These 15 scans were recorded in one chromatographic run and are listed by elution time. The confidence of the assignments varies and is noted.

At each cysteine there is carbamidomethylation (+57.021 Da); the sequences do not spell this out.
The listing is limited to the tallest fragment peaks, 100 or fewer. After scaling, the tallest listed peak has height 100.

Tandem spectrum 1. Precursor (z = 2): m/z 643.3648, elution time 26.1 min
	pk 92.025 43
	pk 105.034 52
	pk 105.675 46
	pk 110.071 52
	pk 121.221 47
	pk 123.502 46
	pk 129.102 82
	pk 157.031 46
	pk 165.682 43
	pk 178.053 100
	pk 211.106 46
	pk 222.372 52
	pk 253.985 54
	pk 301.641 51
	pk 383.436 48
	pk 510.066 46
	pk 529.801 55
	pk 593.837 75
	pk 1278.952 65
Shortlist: no confident match

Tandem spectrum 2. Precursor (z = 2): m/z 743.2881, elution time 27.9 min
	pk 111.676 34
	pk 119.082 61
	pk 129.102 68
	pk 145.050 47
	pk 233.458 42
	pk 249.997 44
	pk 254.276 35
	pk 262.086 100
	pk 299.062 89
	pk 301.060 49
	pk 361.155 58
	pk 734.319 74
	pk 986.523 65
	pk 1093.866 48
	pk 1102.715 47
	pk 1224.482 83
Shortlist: unknown

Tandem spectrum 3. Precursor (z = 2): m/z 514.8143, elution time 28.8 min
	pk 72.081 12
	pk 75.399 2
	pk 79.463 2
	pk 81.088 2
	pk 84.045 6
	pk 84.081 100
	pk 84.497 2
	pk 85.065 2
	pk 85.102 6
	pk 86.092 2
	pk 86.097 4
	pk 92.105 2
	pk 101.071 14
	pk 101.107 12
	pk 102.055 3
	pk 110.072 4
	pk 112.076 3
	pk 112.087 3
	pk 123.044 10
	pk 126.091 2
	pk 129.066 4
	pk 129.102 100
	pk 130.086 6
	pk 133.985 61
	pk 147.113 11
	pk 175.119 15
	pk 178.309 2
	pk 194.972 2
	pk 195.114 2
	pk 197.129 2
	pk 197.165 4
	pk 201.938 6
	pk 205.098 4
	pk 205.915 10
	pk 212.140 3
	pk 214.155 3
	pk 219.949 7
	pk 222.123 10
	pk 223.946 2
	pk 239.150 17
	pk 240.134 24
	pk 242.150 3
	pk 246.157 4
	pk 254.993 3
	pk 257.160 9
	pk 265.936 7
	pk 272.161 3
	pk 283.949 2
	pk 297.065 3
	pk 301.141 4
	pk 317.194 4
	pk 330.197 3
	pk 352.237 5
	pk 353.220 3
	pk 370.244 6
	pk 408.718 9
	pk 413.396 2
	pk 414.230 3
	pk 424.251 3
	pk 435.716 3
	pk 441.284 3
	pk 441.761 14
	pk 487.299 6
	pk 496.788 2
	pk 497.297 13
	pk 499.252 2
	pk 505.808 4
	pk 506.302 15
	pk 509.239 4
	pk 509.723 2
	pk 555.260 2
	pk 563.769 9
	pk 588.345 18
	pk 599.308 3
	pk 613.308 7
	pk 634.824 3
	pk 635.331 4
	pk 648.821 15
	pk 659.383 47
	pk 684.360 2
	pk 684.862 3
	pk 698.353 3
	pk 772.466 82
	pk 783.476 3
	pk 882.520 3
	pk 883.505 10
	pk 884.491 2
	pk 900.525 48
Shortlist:
1. KQLATK(ac)AAR: 99%
Share of listed intensity explained: 56%
Assigned peaks:
immonium Q-NH3	84.045
immonium K-NH3	84.081
immonium L/I	86.097
immonium Q	101.071
a1	101.107
immonium R-NH3	112.087
immonium K(ac)-NH3	126.091
y1	175.119
b4-H2O(2+)	212.140
int QL-CO	214.155
b2-H2O	239.150
b2-NH3	240.134
int QL	242.150
y2	246.157
b2	257.160
int TK(ac)	272.161
y3	317.194
y6(2+)	330.197
b3-H2O	352.237
b3-NH3	353.220
b3	370.244
b4-NH3	424.251
b4	441.284
y8-H2O(2+)	441.761
y4	487.299
prec-H2O(2+)	505.808
prec-NH3(2+)	506.302
y5	588.345
y6	659.383
y7	772.466
b7	783.476
y8-H2O	882.520
y8-NH3	883.505
y8	900.525

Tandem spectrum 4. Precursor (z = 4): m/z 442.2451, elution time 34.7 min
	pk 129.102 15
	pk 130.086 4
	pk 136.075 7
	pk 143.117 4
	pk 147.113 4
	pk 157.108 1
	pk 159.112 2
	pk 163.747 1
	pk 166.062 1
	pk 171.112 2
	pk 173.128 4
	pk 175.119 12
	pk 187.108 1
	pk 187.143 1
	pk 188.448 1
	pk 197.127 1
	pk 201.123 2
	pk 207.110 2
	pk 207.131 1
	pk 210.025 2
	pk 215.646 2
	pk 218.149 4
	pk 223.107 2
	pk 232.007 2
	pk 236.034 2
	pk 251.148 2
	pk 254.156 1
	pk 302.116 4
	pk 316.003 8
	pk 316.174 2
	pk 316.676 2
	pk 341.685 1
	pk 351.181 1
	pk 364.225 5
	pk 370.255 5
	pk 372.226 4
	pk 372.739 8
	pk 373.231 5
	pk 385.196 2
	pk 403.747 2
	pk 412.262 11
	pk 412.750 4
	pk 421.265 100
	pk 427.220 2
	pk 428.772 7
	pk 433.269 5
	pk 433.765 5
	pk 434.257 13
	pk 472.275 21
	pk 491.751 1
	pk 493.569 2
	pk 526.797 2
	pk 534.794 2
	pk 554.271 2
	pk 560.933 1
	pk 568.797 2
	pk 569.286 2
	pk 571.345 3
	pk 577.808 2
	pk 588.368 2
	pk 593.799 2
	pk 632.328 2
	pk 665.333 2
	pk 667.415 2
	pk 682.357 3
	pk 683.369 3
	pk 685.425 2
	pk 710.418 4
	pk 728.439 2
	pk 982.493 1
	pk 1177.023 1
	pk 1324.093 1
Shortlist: no peptide assigned

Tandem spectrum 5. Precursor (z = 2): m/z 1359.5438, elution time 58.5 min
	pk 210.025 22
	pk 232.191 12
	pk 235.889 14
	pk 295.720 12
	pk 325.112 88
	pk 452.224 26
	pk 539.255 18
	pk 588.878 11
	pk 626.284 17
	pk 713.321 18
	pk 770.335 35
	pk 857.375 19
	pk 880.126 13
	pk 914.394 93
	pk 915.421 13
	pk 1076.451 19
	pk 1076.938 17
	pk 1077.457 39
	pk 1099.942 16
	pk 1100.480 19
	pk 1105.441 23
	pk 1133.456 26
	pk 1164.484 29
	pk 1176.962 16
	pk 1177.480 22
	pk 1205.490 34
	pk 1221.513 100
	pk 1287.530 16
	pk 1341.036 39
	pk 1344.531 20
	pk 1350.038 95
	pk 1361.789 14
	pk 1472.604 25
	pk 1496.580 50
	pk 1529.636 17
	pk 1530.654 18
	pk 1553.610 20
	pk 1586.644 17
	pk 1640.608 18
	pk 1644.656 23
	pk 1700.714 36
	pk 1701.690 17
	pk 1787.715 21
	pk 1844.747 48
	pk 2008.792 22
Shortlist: no reliable match

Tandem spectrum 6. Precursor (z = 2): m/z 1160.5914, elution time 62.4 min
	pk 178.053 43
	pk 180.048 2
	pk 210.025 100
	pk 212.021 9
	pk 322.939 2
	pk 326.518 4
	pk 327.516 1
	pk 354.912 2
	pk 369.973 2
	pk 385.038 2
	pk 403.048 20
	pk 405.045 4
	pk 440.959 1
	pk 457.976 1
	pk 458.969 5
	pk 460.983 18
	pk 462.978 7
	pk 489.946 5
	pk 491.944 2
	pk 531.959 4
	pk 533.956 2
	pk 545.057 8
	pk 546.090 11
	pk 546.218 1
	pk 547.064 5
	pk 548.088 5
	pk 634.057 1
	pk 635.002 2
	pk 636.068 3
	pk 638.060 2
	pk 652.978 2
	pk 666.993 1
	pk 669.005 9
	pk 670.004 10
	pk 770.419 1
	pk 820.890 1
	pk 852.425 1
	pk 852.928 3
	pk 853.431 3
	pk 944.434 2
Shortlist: no confident match

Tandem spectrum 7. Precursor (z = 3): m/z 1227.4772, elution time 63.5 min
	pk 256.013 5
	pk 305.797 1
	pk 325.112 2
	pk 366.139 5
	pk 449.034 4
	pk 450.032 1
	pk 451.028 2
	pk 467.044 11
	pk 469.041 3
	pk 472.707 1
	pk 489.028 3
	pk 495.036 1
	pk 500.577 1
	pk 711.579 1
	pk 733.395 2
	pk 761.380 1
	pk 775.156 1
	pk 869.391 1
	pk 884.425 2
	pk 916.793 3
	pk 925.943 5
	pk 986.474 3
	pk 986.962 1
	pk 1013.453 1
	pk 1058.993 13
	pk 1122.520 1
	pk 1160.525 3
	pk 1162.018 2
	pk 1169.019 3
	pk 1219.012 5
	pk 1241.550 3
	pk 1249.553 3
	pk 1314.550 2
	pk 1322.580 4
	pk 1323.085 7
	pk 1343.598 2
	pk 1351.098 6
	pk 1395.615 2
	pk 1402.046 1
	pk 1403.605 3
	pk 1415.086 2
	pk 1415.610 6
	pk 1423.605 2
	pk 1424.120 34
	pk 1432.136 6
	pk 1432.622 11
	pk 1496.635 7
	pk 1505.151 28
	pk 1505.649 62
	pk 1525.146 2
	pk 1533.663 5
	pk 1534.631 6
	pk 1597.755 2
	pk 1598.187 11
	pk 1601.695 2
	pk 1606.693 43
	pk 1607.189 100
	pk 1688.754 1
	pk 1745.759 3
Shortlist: unassigned

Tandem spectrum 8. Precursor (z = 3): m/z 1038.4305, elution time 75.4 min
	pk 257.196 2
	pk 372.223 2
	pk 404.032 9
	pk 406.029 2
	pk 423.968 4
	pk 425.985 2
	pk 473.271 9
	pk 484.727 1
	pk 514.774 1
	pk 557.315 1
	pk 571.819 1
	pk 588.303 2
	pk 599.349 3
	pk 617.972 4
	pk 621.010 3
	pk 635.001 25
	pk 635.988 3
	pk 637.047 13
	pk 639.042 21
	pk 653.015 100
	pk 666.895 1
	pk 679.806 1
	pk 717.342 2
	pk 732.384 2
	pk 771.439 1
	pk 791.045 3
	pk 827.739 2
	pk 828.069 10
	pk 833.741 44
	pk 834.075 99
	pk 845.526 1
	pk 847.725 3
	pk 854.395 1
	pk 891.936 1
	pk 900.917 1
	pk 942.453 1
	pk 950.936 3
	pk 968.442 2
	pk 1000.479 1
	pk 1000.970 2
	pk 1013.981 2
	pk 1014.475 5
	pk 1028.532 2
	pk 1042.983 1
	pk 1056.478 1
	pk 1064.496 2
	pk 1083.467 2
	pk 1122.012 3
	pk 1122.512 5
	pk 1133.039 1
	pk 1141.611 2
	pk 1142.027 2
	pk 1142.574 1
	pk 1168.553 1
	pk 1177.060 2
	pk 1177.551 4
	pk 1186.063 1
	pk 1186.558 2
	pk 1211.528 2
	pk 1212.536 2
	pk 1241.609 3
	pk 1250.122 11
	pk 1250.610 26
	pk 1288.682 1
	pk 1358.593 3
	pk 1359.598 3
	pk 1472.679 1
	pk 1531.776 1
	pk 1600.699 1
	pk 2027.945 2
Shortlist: not identified

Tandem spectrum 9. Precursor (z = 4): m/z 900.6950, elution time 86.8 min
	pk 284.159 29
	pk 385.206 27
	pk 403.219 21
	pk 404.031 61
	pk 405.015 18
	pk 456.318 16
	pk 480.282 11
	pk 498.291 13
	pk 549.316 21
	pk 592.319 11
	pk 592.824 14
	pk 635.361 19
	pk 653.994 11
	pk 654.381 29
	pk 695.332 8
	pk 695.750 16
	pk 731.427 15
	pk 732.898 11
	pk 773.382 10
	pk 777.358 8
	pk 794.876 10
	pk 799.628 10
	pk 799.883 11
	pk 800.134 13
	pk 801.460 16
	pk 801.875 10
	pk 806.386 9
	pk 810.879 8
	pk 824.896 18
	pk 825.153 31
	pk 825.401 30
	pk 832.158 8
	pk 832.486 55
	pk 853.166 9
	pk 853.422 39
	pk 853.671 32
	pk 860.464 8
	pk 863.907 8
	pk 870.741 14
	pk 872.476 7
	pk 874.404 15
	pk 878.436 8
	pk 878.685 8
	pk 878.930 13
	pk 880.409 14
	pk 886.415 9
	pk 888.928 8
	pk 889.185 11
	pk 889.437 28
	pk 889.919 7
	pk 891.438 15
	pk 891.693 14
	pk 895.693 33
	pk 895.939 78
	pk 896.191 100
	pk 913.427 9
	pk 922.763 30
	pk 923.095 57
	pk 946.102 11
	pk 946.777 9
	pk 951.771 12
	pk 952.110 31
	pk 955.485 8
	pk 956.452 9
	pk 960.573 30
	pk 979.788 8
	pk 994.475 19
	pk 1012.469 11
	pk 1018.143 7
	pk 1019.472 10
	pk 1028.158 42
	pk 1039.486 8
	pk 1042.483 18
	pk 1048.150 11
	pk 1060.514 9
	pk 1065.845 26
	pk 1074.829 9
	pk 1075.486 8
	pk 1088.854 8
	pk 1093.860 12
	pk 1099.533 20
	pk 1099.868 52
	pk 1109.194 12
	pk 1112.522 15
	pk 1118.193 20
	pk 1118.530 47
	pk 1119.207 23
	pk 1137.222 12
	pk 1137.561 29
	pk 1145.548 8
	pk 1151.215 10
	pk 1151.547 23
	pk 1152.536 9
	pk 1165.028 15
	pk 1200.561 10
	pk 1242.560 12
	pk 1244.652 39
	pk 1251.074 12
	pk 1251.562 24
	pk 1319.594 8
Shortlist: unassigned

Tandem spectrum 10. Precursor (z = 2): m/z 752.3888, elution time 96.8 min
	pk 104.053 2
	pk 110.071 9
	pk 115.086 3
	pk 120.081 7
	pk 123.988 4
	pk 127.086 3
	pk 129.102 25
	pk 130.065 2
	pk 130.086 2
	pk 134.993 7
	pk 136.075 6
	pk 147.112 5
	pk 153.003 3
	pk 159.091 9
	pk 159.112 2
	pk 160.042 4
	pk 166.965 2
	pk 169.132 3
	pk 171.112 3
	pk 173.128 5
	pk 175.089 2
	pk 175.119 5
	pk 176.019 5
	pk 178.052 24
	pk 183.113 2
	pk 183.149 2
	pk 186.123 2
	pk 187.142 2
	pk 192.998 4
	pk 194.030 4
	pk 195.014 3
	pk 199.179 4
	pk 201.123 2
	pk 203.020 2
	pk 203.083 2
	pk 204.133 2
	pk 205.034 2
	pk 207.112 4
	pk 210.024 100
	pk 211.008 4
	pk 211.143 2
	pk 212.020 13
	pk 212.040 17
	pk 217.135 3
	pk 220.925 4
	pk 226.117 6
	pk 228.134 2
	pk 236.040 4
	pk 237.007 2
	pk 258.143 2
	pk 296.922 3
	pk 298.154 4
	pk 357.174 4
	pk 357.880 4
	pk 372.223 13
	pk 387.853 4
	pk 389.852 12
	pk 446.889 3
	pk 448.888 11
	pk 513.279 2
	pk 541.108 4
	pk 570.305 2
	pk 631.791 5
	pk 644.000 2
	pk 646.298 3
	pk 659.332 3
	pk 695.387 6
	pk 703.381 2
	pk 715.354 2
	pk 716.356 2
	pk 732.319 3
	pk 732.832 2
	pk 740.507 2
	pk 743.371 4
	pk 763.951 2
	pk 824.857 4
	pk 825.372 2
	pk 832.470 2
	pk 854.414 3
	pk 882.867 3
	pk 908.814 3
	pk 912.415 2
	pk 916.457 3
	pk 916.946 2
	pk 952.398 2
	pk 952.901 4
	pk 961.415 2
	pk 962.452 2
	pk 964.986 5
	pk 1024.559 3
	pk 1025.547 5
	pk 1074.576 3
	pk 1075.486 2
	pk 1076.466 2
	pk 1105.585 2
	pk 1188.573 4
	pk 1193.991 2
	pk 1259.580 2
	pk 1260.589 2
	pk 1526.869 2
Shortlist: unassigned

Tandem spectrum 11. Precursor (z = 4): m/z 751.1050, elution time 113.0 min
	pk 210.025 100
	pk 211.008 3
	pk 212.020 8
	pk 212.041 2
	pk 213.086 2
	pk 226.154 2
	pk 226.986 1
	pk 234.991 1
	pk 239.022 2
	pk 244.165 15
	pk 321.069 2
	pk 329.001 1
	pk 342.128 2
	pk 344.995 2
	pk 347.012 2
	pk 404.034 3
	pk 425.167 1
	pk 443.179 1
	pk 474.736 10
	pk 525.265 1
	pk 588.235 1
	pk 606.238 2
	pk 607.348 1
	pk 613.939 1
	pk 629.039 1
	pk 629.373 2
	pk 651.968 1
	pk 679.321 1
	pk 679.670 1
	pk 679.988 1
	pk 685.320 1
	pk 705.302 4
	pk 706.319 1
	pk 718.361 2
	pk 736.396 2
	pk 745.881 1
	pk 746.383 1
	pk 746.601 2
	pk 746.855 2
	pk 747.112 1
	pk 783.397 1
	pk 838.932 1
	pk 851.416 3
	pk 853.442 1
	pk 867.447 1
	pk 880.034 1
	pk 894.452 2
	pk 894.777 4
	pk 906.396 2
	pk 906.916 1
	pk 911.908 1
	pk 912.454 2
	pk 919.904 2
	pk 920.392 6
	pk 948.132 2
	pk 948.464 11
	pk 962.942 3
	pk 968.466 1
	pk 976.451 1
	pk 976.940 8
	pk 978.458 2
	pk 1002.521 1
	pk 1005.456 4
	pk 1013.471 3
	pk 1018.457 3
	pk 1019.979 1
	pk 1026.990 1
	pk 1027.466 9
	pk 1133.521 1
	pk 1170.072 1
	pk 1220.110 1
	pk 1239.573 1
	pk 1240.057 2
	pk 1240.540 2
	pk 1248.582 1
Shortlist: no confident match

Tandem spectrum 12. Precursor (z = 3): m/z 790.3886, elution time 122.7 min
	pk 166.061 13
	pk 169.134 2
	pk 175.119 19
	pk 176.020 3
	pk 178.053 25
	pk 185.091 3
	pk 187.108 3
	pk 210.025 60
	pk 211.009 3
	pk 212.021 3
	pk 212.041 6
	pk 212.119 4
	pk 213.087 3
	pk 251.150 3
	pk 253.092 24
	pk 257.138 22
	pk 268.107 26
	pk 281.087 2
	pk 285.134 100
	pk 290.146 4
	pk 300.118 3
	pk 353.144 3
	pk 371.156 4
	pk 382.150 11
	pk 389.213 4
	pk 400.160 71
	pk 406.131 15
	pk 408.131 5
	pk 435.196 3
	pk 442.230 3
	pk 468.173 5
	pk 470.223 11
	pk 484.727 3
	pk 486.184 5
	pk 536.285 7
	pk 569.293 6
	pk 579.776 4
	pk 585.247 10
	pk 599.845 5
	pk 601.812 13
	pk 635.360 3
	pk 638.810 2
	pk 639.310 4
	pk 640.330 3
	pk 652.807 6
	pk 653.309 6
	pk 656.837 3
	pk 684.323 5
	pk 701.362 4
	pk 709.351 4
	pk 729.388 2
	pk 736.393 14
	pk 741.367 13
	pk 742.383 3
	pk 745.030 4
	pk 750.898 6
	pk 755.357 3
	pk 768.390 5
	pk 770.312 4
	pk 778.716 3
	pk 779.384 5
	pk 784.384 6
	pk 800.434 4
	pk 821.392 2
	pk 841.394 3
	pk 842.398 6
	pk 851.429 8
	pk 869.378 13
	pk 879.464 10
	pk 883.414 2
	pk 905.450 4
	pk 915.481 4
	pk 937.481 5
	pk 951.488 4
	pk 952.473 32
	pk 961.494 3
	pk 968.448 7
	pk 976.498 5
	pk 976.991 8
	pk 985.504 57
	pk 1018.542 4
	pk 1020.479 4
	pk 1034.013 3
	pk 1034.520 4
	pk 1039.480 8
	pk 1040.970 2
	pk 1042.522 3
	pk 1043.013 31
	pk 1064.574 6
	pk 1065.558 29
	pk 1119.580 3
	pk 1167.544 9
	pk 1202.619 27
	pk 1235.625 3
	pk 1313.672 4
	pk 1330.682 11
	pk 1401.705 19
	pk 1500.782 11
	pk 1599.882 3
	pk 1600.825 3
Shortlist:
1. FHDPDSAVVAQHLTNTVFVDR at M+1: 90%
Share of listed intensity explained: 39%
Assigned peaks:
y1	175.119
a2	257.138
b2	285.134
y2	290.146
int PDS	300.118
int PDSA	371.156
b3-H2O	382.150
y3	389.213
b3	400.160
b8(2+)	435.196
int PDSAV	470.223
b9(2+)	484.727
y4	536.285
int PDSAVV	569.293
y5	635.360
b12(2+)	652.807
b12(2+) M+1	653.309
y11-NH3(2+)	656.837
b13(2+)	709.351
y6	736.393
b7	770.312
prec-NH3(3+)	784.384
b8	869.378
y8	951.488
b9	968.448
y18-NH3(2+)	976.498
y18-NH3(2+) M+1	976.991
y19-NH3(2+)	1034.013
y19-NH3(2+) M+1	1034.520
b10	1039.480
y19(2+)	1042.522
y9	1064.574
b11	1167.544

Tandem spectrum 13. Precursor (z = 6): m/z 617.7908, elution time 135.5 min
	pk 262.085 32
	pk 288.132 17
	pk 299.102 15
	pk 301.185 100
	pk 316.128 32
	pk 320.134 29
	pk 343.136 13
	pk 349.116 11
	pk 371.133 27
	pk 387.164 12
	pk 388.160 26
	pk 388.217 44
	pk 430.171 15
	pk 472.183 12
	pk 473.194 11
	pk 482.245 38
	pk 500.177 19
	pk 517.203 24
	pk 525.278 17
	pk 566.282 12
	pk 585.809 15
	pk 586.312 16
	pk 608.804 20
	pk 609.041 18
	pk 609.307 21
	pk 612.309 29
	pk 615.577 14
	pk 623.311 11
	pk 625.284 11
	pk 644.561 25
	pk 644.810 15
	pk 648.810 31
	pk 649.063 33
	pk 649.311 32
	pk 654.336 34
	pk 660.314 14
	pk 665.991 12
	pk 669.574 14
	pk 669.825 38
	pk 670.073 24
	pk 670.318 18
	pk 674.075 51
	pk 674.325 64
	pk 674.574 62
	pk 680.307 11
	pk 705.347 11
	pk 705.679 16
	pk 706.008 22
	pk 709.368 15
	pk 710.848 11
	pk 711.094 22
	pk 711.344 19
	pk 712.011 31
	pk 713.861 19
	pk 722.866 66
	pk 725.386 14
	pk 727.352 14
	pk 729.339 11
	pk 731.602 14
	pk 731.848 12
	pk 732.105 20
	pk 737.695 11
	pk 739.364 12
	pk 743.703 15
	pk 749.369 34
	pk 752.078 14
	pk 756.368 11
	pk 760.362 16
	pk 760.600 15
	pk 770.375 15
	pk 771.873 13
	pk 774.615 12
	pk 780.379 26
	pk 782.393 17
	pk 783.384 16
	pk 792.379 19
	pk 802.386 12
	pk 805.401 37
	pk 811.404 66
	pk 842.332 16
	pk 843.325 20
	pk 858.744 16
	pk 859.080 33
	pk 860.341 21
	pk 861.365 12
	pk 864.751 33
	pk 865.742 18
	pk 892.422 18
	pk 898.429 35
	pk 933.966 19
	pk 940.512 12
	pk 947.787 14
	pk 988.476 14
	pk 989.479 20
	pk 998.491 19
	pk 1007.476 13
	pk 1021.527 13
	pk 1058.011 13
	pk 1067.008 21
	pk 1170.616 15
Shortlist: unassigned

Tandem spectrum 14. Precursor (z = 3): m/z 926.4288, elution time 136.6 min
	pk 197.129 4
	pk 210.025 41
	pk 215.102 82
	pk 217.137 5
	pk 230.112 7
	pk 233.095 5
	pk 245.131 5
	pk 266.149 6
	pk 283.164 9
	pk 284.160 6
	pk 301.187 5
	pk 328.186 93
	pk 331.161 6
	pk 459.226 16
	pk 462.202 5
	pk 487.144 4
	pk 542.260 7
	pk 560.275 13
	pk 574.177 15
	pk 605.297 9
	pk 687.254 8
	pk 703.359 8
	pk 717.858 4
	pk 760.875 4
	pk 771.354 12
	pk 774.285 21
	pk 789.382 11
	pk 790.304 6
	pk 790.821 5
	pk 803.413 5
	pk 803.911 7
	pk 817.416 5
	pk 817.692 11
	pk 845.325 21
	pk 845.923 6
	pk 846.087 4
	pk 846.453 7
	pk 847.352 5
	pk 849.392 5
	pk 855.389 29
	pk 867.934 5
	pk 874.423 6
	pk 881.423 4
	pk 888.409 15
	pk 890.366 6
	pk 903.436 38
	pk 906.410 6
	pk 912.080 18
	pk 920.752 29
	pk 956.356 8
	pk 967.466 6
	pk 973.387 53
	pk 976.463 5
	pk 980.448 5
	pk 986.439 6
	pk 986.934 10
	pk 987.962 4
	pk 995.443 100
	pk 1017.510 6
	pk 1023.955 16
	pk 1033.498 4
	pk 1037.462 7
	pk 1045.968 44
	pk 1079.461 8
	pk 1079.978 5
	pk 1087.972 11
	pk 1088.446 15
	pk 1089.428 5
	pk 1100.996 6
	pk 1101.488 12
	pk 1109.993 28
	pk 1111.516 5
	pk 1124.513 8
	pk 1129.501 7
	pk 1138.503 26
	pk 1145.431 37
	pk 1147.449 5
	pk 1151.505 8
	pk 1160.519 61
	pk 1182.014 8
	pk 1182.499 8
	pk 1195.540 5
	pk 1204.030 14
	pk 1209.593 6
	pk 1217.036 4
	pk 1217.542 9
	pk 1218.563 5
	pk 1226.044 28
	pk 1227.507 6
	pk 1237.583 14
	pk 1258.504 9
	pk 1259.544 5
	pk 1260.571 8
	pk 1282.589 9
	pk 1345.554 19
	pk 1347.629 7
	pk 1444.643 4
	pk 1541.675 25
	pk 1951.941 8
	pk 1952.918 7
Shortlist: unknown

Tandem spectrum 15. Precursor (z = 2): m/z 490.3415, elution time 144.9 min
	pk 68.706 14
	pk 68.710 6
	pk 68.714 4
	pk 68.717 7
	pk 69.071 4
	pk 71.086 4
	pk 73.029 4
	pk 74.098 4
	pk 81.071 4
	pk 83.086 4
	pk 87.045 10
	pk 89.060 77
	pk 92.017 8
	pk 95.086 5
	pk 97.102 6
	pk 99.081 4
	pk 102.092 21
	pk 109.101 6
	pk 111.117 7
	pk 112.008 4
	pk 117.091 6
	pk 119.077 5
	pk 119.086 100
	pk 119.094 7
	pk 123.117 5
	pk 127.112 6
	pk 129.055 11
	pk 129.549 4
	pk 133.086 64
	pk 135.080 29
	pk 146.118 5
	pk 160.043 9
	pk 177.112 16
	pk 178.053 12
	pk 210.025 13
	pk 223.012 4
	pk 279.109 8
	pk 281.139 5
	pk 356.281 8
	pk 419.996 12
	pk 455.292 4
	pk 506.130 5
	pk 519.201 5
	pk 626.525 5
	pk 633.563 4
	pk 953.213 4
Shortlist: none found

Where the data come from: The study's record names Homo sapiens and Mus musculus. The proteins were cleaved with trypsin. Measurements were performed with Q Exactive as the instrument.